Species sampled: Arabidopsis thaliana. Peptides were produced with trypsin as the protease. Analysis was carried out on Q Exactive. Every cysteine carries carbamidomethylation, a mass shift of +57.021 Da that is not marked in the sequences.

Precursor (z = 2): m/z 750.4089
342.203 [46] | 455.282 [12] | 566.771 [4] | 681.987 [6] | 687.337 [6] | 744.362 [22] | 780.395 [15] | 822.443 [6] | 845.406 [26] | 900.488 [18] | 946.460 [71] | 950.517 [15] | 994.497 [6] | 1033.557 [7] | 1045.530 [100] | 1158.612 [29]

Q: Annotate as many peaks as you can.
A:
y6 687.34
y7 744.36
y8 845.41
y9 946.46
y10 1045.53
y11 1158.61
b3 342.20
b4 455.28
b9 900.49

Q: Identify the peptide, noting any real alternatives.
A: DLLIVTTGSQAEPR (prob. 0.99)

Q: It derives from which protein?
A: Ribonuclease J (RNJ, Q84W56), residues 396 to 409; it is shared, with other genes numbering 1.